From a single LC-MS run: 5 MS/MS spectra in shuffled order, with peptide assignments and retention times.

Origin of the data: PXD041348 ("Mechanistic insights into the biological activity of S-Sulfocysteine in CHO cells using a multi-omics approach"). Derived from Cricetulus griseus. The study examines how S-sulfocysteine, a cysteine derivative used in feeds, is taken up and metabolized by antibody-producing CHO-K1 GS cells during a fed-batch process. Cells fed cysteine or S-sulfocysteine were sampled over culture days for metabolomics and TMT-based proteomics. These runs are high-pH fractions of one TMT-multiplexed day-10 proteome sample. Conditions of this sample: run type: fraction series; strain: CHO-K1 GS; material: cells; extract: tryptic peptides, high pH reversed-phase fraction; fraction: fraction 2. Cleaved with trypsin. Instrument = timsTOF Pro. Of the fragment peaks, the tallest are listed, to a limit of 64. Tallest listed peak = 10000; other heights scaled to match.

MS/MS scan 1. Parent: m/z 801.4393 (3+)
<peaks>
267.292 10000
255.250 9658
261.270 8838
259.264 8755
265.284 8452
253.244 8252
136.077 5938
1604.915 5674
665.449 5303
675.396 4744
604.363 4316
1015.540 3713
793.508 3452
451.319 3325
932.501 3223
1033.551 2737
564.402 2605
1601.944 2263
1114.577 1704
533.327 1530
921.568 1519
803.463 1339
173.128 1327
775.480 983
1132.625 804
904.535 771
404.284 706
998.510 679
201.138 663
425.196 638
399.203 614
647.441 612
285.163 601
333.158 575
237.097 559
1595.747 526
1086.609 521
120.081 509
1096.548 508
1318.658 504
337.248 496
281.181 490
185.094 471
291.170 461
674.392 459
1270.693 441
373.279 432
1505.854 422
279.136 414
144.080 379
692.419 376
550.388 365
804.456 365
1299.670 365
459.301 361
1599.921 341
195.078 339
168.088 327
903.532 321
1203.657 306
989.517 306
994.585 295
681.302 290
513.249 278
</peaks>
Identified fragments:
| m/z | ion |
|---|---|
| 136.077 | Y immonium |
| 665.449 | y3+ |
| 675.396 | b4+ |
| 604.363 | b3+ |
| 1015.540 | b7-H2O+ |
| 793.508 | y4+ |
| 451.319 | y1+ |
| 932.501 | b6+ |
| 1033.551 | b7+ |
| 564.402 | y2+ |
| 533.327 | b2+ |
| 921.568 | y5+ |
| 803.463 | b5+ |
| 1132.625 | b8+ |
| 904.535 | y5-NH3+ |
| 404.284 | b1+ |
| 647.441 | y3-H2O+ |
| 1318.658 | b10+ |
| 1270.693 | y8+ |
| 1203.657 | b9+ |
Peptide candidates:
#1 [+304.2071]-VEAAQETVADYQQTIK[+304.2071] | confident
RT (min): 114.1

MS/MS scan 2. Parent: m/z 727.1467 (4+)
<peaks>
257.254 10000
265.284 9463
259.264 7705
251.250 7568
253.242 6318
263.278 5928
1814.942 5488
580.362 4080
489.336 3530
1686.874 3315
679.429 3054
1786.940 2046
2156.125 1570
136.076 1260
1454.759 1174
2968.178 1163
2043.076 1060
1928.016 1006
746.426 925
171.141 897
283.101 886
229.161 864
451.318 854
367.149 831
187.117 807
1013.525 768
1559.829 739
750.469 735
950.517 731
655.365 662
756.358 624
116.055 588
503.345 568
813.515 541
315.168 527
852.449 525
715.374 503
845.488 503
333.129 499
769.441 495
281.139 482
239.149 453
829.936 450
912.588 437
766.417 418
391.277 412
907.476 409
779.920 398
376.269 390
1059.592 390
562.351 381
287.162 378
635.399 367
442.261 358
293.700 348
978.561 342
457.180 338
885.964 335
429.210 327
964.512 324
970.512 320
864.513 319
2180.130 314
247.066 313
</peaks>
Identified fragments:
| m/z | ion |
|---|---|
| 1814.942 | b13+ |
| 580.362 | y2+ |
| 489.336 | b2+ |
| 1686.874 | b12+ |
| 679.429 | y3+ |
| 1786.940 | a13+ |
| 2156.125 | b16+ |
| 2043.076 | y15-H2O+ |
| 1928.016 | b14+ |
| 746.426 | b4+ |
| 451.318 | y1+ |
| 750.469 | y4+ |
| 845.488 | b5+ |
| 779.920 | b11++ |
| 1059.592 | b7+ |
| 562.351 | y2-H2O+ |
| 978.561 | y6+ |
| 964.512 | b14++ |
| 864.513 | y5+ |
Peptide candidates:
#1 [+304.2071]-ALPC[+57.0215]VVDVRDEQQINNAVEK[+304.2071] | confident
RT (min): 115.6

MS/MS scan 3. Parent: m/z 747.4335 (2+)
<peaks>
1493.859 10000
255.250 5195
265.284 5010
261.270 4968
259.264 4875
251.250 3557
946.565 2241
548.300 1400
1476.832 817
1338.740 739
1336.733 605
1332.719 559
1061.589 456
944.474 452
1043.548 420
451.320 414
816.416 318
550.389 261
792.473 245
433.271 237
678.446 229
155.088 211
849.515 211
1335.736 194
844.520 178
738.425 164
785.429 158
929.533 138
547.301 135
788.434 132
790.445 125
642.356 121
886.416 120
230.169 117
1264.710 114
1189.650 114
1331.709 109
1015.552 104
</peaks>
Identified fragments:
| m/z | ion |
|---|---|
| 1493.859 | precursor+ |
| 946.565 | y6+ |
| 548.300 | b2+ |
| 1061.589 | y7+ |
| 944.474 | b6+ |
| 1043.548 | b7+ |
| 451.320 | y1+ |
| 816.416 | b5+ |
| 550.389 | y2+ |
| 433.271 | b1+ |
| 678.446 | y3+ |
| 849.515 | y5+ |
| 738.425 | precursor-H2O++ |
| 929.533 | y6-NH3+ |
| 1015.552 | a7+ |
Peptide candidates:
#1 [+304.2071]-QDPGNQVK[+304.2071] | confident
RT (min): 52.3

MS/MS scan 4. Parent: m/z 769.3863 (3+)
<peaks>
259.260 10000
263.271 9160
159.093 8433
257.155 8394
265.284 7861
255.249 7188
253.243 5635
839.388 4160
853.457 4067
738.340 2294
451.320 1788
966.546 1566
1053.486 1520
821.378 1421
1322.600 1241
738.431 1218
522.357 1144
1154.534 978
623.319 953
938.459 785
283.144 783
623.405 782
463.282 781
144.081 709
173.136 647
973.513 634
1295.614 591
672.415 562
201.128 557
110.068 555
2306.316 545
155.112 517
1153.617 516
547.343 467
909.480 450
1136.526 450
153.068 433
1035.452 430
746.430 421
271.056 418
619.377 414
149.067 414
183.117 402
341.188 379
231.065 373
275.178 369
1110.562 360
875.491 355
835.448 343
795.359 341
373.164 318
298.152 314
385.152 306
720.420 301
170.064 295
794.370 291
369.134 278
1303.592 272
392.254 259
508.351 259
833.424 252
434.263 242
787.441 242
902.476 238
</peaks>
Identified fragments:
| m/z | ion |
|---|---|
| 159.093 | W immonium |
| 839.388 | b5+ |
| 853.457 | y5+ |
| 738.340 | b4+ |
| 451.320 | y1+ |
| 966.546 | y6+ |
| 1053.486 | b7+ |
| 821.378 | b5-H2O+ |
| 1322.600 | b9-H2O+ |
| 738.431 | y4+ |
| 522.357 | y2+ |
| 1154.534 | b8+ |
| 623.319 | b3+ |
| 938.459 | b6+ |
| 623.405 | y3+ |
| 463.282 | b2+ |
| 1136.526 | b8-H2O+ |
| 835.448 | y5-H2O+ |
| 720.420 | y4-H2O+ |
| 833.424 | y12-H2O++ |
Peptide candidates:
#1 [+304.2071]-SAC[+57.0215]DTVDTWLDDTAK[+304.2071] | confident
RT (min): 126.5

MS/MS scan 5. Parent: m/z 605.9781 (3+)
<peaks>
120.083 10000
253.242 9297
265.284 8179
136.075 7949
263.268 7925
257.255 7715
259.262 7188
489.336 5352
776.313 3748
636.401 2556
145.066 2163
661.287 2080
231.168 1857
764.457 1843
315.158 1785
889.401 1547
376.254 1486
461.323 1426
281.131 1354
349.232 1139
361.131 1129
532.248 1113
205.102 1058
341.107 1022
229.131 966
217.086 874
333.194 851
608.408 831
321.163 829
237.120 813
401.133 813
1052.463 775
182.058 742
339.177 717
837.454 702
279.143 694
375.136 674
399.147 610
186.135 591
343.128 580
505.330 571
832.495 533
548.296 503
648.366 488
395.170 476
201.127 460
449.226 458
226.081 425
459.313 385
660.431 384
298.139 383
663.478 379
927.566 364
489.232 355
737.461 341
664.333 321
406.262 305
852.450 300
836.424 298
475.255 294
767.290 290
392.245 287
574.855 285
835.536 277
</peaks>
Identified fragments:
| m/z | ion |
|---|---|
| 120.083 | F immonium |
| 136.075 | Y immonium |
| 489.336 | b2+ |
| 776.313 | y6+ |
| 636.401 | b3+ |
| 661.287 | y5+ |
| 764.457 | b4+ |
| 889.401 | y7+ |
| 376.254 | b1+ |
| 532.248 | y4+ |
| 608.408 | a3+ |
| 1052.463 | y8+ |
Peptide candidates:
#1 [+304.2071]-AIFQYIDENQDR | confident
RT (min): 123.1